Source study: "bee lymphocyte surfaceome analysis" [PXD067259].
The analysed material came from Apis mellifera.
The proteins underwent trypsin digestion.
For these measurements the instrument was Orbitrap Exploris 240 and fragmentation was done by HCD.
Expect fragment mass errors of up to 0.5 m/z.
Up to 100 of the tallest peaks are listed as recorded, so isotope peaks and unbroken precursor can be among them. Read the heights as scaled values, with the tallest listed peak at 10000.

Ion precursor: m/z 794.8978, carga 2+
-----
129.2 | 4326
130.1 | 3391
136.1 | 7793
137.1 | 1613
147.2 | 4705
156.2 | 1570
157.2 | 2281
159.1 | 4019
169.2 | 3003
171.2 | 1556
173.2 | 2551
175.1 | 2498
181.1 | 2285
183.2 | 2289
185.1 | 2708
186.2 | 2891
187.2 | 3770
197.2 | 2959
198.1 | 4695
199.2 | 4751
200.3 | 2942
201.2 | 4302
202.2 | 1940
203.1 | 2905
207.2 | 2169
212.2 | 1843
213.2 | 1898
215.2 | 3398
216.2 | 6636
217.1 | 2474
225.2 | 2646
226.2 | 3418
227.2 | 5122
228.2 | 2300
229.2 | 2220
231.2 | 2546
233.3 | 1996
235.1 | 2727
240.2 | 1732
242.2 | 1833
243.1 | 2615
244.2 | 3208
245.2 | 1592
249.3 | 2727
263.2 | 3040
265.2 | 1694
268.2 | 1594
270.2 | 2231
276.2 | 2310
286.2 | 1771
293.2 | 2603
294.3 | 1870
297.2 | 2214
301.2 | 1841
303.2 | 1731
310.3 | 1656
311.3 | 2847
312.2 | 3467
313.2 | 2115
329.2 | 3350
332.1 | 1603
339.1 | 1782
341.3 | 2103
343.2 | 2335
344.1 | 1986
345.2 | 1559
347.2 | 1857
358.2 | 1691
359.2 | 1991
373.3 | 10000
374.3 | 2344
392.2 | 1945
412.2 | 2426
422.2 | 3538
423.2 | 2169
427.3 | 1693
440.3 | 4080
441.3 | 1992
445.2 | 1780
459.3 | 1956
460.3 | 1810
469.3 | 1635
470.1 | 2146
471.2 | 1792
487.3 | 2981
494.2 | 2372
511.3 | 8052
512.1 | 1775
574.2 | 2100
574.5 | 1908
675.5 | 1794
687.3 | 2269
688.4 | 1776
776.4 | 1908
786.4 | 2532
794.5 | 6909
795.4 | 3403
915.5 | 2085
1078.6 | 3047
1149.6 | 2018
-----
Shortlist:
* [Gln->pyro-Glu]-QISQAYEVLSNPEK, confident, 99%
Modified residues: cyclisation to pyroglutamate on the N-terminus
Molecular formula: C70H109N17O25
Monoisotopic mass: 1587.7781 Da
Mass error: +1.9 ppm
Explained intensity: 30%
Residues whose order the peaks leave open: Q1-I2, E7-V8
Peak labels:
373.3: y(3)
511.3: b(5)
136.1: Y immonium
147.2: y(1)
129.2: y(1)-18
440.3: b(4)
422.2: b(4)-18
312.2: b(3)
1078.6: y(9)
487.3: y(4)
197.2: a(2)
225.2: b(2)
412.2: a(4)
494.2: b(5)-17
374.3: y(3) M+1
276.2: y(2)
687.3: y(6)
207.2: b(2)-18
574.2: y(5)
915.5: y(8)
1149.6: y(10)
512.1: b(5) M+1
469.3: y(4)-18